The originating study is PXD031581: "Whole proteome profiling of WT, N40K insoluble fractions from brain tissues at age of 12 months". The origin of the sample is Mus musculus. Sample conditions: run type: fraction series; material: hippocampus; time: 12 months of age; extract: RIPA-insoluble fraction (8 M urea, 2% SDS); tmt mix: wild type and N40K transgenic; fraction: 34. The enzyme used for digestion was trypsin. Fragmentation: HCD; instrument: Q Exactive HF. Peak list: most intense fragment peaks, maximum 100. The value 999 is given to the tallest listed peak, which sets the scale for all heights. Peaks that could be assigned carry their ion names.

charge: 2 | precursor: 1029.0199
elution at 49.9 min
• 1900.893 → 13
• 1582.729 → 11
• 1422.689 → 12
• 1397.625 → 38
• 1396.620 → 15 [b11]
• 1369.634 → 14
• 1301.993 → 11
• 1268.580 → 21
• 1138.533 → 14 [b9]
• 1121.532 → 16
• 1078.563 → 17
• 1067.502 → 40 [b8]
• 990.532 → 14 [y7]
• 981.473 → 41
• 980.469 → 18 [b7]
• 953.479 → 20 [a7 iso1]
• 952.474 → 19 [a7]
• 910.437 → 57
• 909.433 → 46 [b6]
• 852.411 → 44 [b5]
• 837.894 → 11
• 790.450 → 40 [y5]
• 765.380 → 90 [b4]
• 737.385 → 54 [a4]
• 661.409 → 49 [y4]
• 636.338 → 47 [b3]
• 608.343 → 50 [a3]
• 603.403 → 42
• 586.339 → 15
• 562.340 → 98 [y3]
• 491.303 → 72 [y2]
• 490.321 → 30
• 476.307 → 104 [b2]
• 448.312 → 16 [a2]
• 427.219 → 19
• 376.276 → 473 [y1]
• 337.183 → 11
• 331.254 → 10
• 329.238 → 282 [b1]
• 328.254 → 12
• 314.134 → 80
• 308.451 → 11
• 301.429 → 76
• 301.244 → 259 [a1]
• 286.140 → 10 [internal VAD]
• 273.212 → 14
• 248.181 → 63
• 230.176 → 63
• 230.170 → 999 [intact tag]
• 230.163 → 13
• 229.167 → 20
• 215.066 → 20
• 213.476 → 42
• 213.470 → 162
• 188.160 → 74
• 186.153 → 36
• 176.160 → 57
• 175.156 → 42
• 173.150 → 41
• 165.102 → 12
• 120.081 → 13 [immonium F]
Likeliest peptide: [TMT6plex]-VFC[Carbamidomethyl]ESGASAEEVADK[TMT6plex] (99%)
Formula: C82[13C]8H143N19[15N]2O31S; Calculated monoisotopic mass: 2056.0189 Da; Intensity explained: 70%; Protein's organism: Mus musculus; Neutral mass: 2056.025 Da; Residues the ladder does not order: none